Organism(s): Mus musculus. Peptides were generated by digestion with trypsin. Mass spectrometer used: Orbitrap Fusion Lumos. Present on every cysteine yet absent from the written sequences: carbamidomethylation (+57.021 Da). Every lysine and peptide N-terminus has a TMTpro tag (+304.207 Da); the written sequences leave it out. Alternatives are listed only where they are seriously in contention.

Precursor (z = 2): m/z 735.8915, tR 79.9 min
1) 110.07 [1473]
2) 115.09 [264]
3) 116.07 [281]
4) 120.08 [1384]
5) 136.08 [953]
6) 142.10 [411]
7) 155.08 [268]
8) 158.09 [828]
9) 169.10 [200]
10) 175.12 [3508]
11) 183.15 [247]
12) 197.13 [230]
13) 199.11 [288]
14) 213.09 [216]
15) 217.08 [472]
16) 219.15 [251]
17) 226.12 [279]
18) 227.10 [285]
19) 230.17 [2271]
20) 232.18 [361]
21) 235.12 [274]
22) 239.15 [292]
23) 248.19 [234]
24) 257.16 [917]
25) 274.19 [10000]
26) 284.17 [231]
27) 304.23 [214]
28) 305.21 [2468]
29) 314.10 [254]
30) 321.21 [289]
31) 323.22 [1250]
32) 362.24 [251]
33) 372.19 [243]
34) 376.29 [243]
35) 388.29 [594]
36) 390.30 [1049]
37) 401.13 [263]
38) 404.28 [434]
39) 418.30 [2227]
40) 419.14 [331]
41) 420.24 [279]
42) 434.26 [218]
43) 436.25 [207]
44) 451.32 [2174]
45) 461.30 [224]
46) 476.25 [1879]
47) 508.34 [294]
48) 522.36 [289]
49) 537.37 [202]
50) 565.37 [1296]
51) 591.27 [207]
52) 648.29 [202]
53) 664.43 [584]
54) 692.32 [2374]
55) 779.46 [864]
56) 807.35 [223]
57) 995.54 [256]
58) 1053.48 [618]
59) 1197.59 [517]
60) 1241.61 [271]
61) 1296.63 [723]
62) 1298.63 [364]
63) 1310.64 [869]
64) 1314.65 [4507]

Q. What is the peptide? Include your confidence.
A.
1. LFVDTDSDVR | very strong, 99%

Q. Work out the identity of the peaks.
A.
- y2, 274.19
- y1, 175.12
- tag ion, 305.21
- y6, 692.32
- b1, 418.30
- y4, 476.25
- immonium F, 120.08
- b2, 565.37
- a1, 390.30
- y2-NH3, 257.16
- b4, 779.46
- y1-NH3, 158.09
- y9, 1053.48
- b3, 664.43
- b8, 1197.59
- internal DT, 217.08
- internal DTDS, 419.14
- b6, 995.54
- y3-NH3, 372.19
- y7, 807.35
- y5, 591.27
- a2, 537.37

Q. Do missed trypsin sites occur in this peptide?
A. Zero missed sites.

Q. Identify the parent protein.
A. Uridine-cytidine kinase 1 (Uck1, P52623), residues 156 to 165.

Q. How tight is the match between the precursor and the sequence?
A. Calculated m/z 735.8916 implies an error of -0.1 ppm.